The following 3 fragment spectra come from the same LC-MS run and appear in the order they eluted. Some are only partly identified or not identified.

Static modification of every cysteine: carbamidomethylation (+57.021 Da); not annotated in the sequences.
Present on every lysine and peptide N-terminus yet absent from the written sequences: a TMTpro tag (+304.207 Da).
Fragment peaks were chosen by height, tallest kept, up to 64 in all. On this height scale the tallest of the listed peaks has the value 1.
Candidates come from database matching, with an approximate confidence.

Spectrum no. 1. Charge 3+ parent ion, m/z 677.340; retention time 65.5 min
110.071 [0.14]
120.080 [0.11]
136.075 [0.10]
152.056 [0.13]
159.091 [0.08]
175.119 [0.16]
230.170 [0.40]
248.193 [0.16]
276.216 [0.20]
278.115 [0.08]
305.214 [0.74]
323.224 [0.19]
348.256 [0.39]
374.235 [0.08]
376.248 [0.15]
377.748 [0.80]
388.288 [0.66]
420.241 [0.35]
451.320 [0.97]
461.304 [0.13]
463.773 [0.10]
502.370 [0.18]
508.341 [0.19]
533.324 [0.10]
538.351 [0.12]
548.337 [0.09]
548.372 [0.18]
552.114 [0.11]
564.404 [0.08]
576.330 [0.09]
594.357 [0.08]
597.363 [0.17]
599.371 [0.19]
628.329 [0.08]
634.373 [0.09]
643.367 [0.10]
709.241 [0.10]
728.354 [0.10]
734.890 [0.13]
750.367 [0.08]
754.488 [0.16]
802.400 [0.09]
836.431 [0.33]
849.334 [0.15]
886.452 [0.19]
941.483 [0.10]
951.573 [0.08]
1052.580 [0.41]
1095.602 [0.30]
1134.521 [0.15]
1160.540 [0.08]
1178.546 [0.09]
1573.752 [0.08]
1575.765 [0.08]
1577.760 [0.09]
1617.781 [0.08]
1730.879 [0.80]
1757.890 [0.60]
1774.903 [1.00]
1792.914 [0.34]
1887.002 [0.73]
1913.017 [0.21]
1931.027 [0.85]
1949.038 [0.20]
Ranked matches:
1) DITSDTS(ph)GDFRK | 0.35
2) DITSDT(ph)SGDFRK | 0.35
The peaks do not settle the modification site.
Labelled peaks, assuming the first:
ion	m/z
imm(F)	120.080
tag ion	305.214
y3²⁺	377.748
b1	420.241
y1	451.320
y5²⁺	463.773
b2	533.324
b3	634.373
y3	754.488
b5	836.431
b9-H3PO4	1178.546

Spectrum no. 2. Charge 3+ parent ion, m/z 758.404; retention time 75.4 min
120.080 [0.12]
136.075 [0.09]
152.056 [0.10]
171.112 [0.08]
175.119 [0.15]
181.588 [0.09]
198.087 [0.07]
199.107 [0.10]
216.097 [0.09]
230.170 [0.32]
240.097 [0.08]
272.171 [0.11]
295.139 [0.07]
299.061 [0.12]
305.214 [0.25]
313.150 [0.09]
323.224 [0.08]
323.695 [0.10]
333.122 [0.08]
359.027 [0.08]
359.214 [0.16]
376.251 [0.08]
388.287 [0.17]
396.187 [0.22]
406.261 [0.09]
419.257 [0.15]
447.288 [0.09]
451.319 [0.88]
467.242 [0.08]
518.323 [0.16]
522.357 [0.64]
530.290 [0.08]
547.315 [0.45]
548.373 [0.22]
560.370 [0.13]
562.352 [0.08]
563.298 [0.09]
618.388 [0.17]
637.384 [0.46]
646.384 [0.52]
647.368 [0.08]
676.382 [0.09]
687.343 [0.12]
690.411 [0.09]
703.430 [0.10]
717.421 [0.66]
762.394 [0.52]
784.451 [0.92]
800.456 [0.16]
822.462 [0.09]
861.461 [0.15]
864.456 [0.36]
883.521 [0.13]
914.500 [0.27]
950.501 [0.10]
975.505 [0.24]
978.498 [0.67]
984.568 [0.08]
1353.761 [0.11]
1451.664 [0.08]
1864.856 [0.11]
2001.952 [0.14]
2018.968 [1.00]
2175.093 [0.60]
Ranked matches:
1) AAAEDVNVTFEDQQK | 0.90
Protein: Prefoldin subunit 4 (Pfdn4, Q3UWL8); Location: 8-22
Labelled peaks:
ion	m/z
imm(F)	120.080
tag ion	305.214
b1	376.251
b2	447.288
y1	451.319
b3	518.323
y2-NH3	562.352
b4	647.368
y3-NH3	690.411
b5	762.394
y4	822.462
b6	861.461
b7	975.505

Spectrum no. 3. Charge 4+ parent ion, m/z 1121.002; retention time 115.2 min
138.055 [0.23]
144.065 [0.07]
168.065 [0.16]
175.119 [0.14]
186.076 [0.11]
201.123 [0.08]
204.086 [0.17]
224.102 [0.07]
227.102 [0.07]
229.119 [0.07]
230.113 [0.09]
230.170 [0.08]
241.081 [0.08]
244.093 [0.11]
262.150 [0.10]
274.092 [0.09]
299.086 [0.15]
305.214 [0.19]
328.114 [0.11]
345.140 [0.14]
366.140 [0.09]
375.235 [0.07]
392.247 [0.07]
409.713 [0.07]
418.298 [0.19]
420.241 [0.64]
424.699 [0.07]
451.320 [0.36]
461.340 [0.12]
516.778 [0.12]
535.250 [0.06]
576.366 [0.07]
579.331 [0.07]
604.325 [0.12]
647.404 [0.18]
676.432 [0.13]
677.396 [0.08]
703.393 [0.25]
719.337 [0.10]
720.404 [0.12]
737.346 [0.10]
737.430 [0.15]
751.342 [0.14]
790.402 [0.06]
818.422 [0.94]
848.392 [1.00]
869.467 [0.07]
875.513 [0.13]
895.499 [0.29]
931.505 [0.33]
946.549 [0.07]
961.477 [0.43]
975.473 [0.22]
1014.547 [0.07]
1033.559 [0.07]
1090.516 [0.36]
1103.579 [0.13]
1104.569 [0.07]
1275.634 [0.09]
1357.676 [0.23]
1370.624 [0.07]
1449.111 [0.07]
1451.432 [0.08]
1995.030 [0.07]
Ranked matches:
1) DPSVDITQDLVDESEEERFDDMSS(ph)PGLELPSCELSR | 0.60
2) DPSVDITQDLVDESEEERFDDMS(ph)SPGLELPSCELSR | 0.15
3) DPSVDITQDLVDES(ph)EEERFDDMSSPGLELPSCELSR | 0.15
The peaks do not settle the modification site.
Protein: Serine/threonine-protein phosphatase 4 regulatory subunit 3A (Ppp4r3a, Q6P2K6); Location: 104-139
Labelled peaks, assuming the first:
ion	m/z
y1	175.119
internal LS	201.123
internal DI	229.119
internal TQ	230.113
internal QD	244.093
y2	262.150
tag ion	305.214
internal TQD	345.140
y3	375.235
a1	392.247
b1	420.241
y7²⁺	424.699
b3	604.325
b4	703.393
y6	751.342
b5	818.422
y7	848.392
b6	931.505
y8	961.477
b7-H2O	1014.547
y9	1090.516
b9	1275.634
y12	1357.676

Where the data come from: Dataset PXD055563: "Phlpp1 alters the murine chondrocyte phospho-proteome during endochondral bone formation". Sample source (organism): Mus musculus. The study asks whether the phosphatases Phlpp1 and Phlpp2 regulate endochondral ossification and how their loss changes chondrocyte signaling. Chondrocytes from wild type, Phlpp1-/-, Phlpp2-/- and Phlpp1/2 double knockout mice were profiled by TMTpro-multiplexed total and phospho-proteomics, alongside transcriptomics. Protease used: trypsin. Note that the instrument was Orbitrap Fusion Lumos.